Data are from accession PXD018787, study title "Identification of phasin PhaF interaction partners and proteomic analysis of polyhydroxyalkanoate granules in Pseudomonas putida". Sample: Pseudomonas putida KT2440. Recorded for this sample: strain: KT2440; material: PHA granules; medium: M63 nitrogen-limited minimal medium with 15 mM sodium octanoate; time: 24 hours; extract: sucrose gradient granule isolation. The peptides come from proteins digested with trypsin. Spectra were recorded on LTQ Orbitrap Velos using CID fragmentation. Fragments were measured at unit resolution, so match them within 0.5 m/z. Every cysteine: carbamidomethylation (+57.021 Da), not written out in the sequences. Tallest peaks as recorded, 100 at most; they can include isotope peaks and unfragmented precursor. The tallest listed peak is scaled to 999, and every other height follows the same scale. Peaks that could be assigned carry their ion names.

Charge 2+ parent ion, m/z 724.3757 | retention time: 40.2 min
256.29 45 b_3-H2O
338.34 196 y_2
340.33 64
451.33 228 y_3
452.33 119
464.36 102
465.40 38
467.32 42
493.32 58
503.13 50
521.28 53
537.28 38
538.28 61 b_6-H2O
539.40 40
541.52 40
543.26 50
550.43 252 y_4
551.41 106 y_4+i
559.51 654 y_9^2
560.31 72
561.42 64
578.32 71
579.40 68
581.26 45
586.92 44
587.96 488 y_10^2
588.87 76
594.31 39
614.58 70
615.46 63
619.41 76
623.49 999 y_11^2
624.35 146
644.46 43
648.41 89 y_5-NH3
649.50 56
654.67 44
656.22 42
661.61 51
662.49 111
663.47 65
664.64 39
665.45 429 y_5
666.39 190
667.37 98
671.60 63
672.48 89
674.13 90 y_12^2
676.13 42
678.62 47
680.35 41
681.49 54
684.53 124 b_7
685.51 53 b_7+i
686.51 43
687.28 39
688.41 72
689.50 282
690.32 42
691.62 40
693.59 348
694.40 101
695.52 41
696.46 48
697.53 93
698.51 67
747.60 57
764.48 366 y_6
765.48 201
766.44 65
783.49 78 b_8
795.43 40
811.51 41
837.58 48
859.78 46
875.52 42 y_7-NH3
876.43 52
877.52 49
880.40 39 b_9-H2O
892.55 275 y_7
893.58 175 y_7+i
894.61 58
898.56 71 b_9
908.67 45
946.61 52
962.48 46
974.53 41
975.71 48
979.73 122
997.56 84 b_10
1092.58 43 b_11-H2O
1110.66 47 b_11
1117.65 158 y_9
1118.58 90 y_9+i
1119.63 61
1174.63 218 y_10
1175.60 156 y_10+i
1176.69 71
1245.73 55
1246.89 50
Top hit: TTAGPQQVDVIYR
Certainty: 99%
Elemental formula: C63H102N18O21; Monoisotopic mass: 1446.7467 Da; Mass error: -6.8 ppm; Cleavages seen: 10 of 12; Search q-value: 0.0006; Species: Pseudomonas putida; Precursor neutral mass: 1446.737 Da; Residues whose order the peaks leave open: P5-Q6, Y12-R13